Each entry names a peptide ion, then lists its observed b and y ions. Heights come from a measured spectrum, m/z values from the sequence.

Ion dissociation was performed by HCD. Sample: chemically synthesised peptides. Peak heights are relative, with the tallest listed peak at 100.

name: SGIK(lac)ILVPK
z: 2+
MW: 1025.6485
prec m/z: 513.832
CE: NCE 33
145.061 ... 5 <b2>; 147.113 ... 20 <y1>; 244.166 ... 100 <y2>; 258.145 ... 7 <b3>; 343.234 ... 20 <y3>; 385.263 ... 2 <y6 2+>; 441.805 ... 4 <y7 2+>; 456.318 ... 11 <y4>; 458.261 ... 20 <b4>; 569.402 ... 21 <y5>;
571.345 ... 12 <b5>; 684.429 ... 6 <b6>; 769.518 ... 30 <y6>; 783.497 ... 2 <b7>; 882.602 ... 3 <y7>
//

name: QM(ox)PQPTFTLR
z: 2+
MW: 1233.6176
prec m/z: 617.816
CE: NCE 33
175.119 ... 14 <y1>; 276.101 ... 15 <b2>; 288.203 ... 3 <y2>; 367.713 ... 2 <y6 2+>; 373.154 ... 3 <b3>; 389.251 ... 3 <y3>; 480.269 ... 5 <y8 2+>; 536.319 ... 2 <y4>; 637.367 ... 2 <y5>; 734.420 ... 61 <y6>;
862.478 ... 3 <y7>; 947.429 ... 5 <b8>; 959.531 ... 100 <y8>
//

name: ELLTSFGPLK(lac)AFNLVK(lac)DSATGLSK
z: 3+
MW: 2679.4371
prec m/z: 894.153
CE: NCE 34
147.113 ... 9 <y1>; 234.145 ... 27 <y2>; 243.134 ... 49 <b2>; 347.229 ... 6 <y3>; 356.218 ... 13 <b3>; 404.250 ... 24 <y4>; 457.266 ... 4 <b4>; 489.759 ... 6 <y9 2+>; 505.298 ... 28 <y5>; 576.335 ... 16 <y6>;
579.824 ... 3 <b10 2+>; 615.342 ... 6 <b11 2+>; 663.367 ... 39 <y7>; 691.366 ... 4 <b6>; 748.388 ... 6 <b7>; 778.394 ... 58 <y8>; 958.524 ... 6 <b9>; 978.510 ... 100 <y9>; 1077.579 ... 57 <y10>; 1190.663 ... 15 <y11>;
1229.678 ... 7 <b11>; 1304.706 ... 20 <y12>; 1451.774 ... 14 <y13>; 1522.811 ... 16 <y14>; 1722.927 ... 3 <y15>
//

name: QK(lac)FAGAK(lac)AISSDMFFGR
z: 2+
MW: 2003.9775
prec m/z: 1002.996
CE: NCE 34
175.119 ... 63 <y1>; 232.140 ... 22 <y2>; 329.182 ... 90 <b2>; 379.209 ... 21 <y3>; 476.250 ... 30 <b3>; 526.277 ... 7 <y4>; 547.287 ... 19 <b4>; 604.309 ... 8 <b5>; 657.318 ... 77 <y5>; 772.345 ... 6 <y6>;
859.377 ... 20 <y7>; 946.409 ... 100 <y8>; 1059.493 ... 59 <y9>; 1130.530 ... 96 <y10>; 1330.646 ... 66 <y11>; 1401.683 ... 19 <y12>; 1458.705 ... 90 <y13>; 1529.742 ... 73 <y14>; 1676.810 ... 65 <y15>
//

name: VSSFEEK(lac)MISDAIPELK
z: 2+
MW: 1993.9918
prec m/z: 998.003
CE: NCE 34
147.113 ... 6 <y1>; 187.108 ... 4 <b2>; 260.197 ... 30 <y2>; 274.140 ... 2 <b3>; 389.239 ... 3 <y3>; 421.208 ... 1 <b4>; 486.292 ... 100 <y4>; 550.251 ... 1 <b5>; 599.376 ... 5 <y5>; 670.413 ... 5 <y6>;
679.293 ... 1 <b6>; 785.440 ... 2 <y7>; 872.472 ... 11 <y8>; 879.409 ... 2 <b7>; 985.556 ... 7 <y9>; 1010.450 ... 2 <b8>; 1116.597 ... 7 <y10>; 1123.534 ... 1 <b9>; 1316.713 ... 3 <y11>; 1445.756 ... 2 <y12>;
1574.798 ... 1 <y13>
//

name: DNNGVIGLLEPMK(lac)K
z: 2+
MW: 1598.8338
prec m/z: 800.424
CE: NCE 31
147.113 ... 20 <y1>; 230.077 ... 8 <b2>; 344.120 ... 2 <b3>; 347.229 ... 20 <y2>; 401.142 ... 53 <b4>; 478.269 ... 3 <y3>; 500.210 ... 10 <b5>; 575.322 ... 100 <y4>; 704.365 ... 17 <y5>; 817.449 ... 17 <y6>;
930.533 ... 14 <y7>; 987.554 ... 78 <y8>; 1100.638 ... 68 <y9>; 1256.728 ... 2 <y11>; 1370.771 ... 3 <y12>
//

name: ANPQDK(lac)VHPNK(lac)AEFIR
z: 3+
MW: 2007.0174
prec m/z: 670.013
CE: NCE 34
175.119 ... 100 <y1>; 186.087 ... 13 <b2>; 288.203 ... 23 <y2>; 435.271 ... 36 <y3>; 523.785 ... 21 <y8 2+>; 741.907 ... 10 <y11 2+>; 799.420 ... 10 <y12 2+>; 863.450 ... 13 <y13 2+>; 911.976 ... 23 <y14 2+>; 1046.563 ... 42 <y8>;
1183.622 ... 22 <y9>
//

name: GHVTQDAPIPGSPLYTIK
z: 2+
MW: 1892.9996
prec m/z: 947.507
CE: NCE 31
147.113 ... 12 <y1>; 195.088 ... 100 <b2>; 260.197 ... 10 <y2>; 294.156 ... 70 <b3>; 361.245 ... 3 <y3>; 395.204 ... 22 <b4>; 460.235 ... 8 <b9 2+>; 523.262 ... 8 <b5>; 524.308 ... 9 <y4>; 580.788 ... 3 <b12 2+>;
593.348 ... 1 <y11 2+>; 629.315 ... 3 <b13 2+>; 638.289 ... 32 <b6>; 709.326 ... 51 <b7>; 734.445 ... 20 <y6>; 806.379 ... 5 <b8>; 817.912 ... 6 <b16 2+>; 821.477 ... 4 <y7>; 878.498 ... 4 <y8>; 919.463 ... 30 <b9>;
975.551 ... 74 <y9>; 1016.516 ... 2 <b10>; 1073.537 ... 2 <b11>; 1088.635 ... 1 <y10>; 1160.569 ... 2 <b12>; 1185.688 ... 27 <y11>; 1256.725 ... 20 <y12>; 1370.706 ... 1 <b14>; 1371.752 ... 5 <y13>; 1499.810 ... 1 <y14>;
1600.858 ... 8 <y15>; 1699.927 ... 2 <y16>
//